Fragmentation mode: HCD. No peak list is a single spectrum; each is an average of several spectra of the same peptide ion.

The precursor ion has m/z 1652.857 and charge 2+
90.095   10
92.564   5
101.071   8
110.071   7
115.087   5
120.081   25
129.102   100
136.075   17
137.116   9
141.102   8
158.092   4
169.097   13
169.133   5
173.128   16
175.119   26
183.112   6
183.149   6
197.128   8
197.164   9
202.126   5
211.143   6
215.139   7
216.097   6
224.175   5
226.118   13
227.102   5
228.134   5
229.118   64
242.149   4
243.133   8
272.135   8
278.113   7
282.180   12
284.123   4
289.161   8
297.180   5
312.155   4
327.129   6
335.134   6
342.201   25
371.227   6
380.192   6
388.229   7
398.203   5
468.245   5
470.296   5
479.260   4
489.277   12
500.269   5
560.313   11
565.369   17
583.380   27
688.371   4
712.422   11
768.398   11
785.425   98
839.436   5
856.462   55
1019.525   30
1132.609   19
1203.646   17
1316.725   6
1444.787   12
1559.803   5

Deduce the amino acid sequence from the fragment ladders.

Precursor m/z 1652.857, charge 2+, neutral mass 3303.699 Da.

y fragments, read from the C-terminus, starting with one water and one proton (19.018):
y1 175.119: +156.101 = R
y2 289.161: +114.042 = N
y3 388.229: +99.068 = V
y4 489.277: +101.048 = T
y5 560.313: +71.036 = A
y6 688.371: +128.058 = Q
y7 785.425: +97.054 = P
y8 856.462: +71.037 = A
y9 1019.525: +163.063 = Y
y10 1132.609: +113.084 = L/I
y11 1203.646: +71.037 = A
y12 1316.725: +113.079 = L/I
y13 1444.787: +128.062 = Q
y14 1559.803: +115.016 = D
Gap between the last y ion and the whole peptide (MH+): 1744.90 = a stretch of undetermined residues

b series, read from the N-terminus, beginning at a proton (1.007):
b2 229.118: +228.111 = maybe D + L/I, or E + V, or M + P; order not shown
b3 342.201: +113.083 = L/I
b4 470.296: +128.095 = K
b5 583.380: +113.084 = L/I
b6 712.422: +129.042 = E

b 712.422 plus y 1559.803 differs from the neutral mass plus two protons by 1033.49 = a stretch of undetermined residues

The steps fix <228.111>LKLE<1033.49>DQLALYAPQATVNR, where a mass stands for residues that they leave open. Leu and Ile weigh the same, so both are written L.

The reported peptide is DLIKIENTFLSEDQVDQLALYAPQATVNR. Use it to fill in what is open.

228.111 = DL (calculated 228.111)
1033.49 = NTFLSEDQV (calculated 1033.472)
Calculated mass 3303.699 Da; observed 3303.699 Da.

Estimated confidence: almost certain, 99%
Matched peaks:
175.119: y1
289.161: y2
388.229: y3
489.277: y4
560.313: y5
688.371: y6
785.425: y7
856.462: y8
1019.525: y9
1132.609: y10
1203.646: y11
1316.725: y12
1444.787: y13
1559.803: y14
229.118: b2
342.201: b3
470.296: b4
583.380: b5
712.422: b6
158.092: y1-NH3
272.135: y2-NH3
768.398: y7-NH3
839.436: y8-NH3
565.369: b5-H2O
141.102: internal AP-CO
169.097: internal AP
215.139: internal IE-CO
216.097: internal NT
226.118: internal PQ
228.134: internal QV
242.149: internal QL
243.133: internal IE
371.227: internal KIE
398.203: internal PQAT
101.071: Q immonium
120.081: F immonium
136.075: Y immonium